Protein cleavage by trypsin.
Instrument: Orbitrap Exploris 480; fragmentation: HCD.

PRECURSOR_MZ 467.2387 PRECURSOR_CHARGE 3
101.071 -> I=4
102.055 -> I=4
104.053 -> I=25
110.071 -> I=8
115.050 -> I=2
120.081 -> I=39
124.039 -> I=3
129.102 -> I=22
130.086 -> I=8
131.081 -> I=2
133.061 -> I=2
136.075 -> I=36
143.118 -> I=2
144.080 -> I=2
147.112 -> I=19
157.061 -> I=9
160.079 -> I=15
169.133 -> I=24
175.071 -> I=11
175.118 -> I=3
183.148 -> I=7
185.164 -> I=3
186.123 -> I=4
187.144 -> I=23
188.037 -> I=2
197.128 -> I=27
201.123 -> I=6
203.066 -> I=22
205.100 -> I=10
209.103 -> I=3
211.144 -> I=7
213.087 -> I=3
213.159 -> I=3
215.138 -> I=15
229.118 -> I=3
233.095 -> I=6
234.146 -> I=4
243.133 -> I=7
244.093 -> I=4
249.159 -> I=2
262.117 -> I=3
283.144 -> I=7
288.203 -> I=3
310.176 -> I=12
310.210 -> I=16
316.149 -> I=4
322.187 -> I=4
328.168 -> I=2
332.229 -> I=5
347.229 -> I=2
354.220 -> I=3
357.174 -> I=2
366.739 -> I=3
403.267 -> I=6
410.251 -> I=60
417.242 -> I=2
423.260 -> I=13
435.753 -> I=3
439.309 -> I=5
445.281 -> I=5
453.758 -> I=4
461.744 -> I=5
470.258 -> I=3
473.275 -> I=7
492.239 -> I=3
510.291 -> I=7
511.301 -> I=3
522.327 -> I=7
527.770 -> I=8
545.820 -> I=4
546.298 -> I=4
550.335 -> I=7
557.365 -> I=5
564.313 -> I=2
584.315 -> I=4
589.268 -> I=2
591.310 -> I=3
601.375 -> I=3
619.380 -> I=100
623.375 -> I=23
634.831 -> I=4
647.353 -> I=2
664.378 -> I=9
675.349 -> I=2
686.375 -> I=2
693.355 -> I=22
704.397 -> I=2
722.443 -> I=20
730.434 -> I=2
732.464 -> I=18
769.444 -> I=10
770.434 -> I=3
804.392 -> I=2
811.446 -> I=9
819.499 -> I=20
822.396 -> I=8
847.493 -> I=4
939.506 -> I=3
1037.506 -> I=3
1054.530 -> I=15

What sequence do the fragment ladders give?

With m/z 467.2387 and charge 3+, the precursor has a neutral mass of 1398.694 Da.

Series: y; read from: C-terminus; start: water plus a proton (19.018):
y1 147.112: +128.094 = K
y3 332.229: +185.117 = possibly G + K (order not shown)
y4 403.267: +71.038 = A
y5 550.335: +147.068 = F
y6 664.378: +114.043 = N
y7 811.446: +147.068 = F
y8 939.506: +128.060 = Q
y9 1054.530: +115.024 = D
From the last y ion up to MH+: 345.17 = a gap (residues unknown)

b ladder, starting at 1.007 for a proton, read from the N-terminus:
b2 233.095: +232.088 = possibly M + T (order not shown)
b ion 589.268: +356.173 = a gap (residues unknown)

b 233.095 plus y 1054.530 differs from the neutral mass plus two protons by 113.08 = L/I

Together the steps give <gap 232.088>LDQFNFA<gap 185.117>K, with each open stretch written as its mass. Each L may be isoleucine.

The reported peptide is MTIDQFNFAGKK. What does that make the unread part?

232.088 = MT (calculated 232.088)
185.117 = GK (calculated 185.116)
Peptide mass: 1398.697 Da (calculated).

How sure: 99%
Peak identities: 101.071 is imm(Q), 104.053 is imm(M), 120.081 is imm(F), 129.102 is y1-H2O, 130.086 is y1-NH3, 147.112 is y1, 205.100 is a2, 233.095 is b2, 328.168 is b3-H2O, 332.229 is y3, 357.174 is int IDQ, 403.267 is y4, 461.744 is y8-NH3++, 470.258 is y8++, 527.770 is y9++, 550.335 is y5, 584.315 is y10++, 589.268 is b5, 634.831 is y11++, 647.353 is y6-NH3, 664.378 is y6, 811.446 is y7, 939.506 is y8, 1037.506 is y9-NH3, 1054.530 is y9
Probably co-isolated: SDIPVLYK (2+, m/z 467.77): 203.066 is b2, 310.176 is y2, 316.149 is b3, 423.260 is y3, 522.327 is y4, 619.380 is y5, 732.464 is y6, 847.493 is y7